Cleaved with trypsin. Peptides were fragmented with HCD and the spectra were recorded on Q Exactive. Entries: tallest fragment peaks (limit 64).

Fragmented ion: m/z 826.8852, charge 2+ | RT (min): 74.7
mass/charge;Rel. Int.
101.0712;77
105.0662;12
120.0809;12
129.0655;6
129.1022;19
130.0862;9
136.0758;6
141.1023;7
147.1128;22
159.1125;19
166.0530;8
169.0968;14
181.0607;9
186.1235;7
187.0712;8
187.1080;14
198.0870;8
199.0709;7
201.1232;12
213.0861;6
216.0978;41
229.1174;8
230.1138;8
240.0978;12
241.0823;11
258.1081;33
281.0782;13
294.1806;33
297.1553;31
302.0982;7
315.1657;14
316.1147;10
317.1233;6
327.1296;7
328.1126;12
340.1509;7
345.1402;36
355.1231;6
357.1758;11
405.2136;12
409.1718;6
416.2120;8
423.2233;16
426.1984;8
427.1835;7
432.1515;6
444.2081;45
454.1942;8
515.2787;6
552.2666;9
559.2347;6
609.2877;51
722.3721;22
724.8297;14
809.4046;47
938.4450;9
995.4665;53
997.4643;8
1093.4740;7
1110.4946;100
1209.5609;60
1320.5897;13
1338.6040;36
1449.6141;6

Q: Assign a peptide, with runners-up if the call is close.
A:
1. VSQEVDGESLGEEFK, probability 0.99

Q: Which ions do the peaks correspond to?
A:
147.1128,y(1)
294.1806,y(2)
423.2233,y(3)
552.2666,y(4)
609.2877,y(5)
722.3721,y(6)
809.4046,y(7)
938.4450,y(8)
995.4665,y(9)
1110.4946,y(10)
1209.5609,y(11)
1338.6040,y(12)
187.1080,b(2)
315.1657,b(3)
444.2081,b(4)
129.1022,y(1)-H2O
130.0862,y(1)-NH3
405.2136,y(3)-H2O
1093.4740,y(10)-NH3
1320.5897,y(12)-H2O
724.8297,y(13)-H2O^2
169.0968,b(2)-H2O
297.1553,b(3)-H2O
426.1984,b(4)-H2O
427.1835,b(4)-NH3
159.1125,a(2)
416.2120,a(4)
187.0712,internal-GE
198.0870,internal-SQ-H2O
201.1232,internal-SL
216.0978,internal-SQ
229.1174,internal-EV
230.1138,internal-QE-CO
240.0978,internal-QE-H2O
258.1081,internal-QE
302.0982,internal-DGE
316.1147,internal-GEE
327.1296,internal-SQE-H2O
345.1402,internal-SQE
357.1758,internal-QEV
101.0712,Q immonium
120.0809,F immonium

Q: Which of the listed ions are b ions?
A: b2, b3 and b4.

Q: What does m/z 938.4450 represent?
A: The peak at m/z 938.4450 is assigned to y(8), which represents the last 8 residues (ESLGEEFK), charge 1+.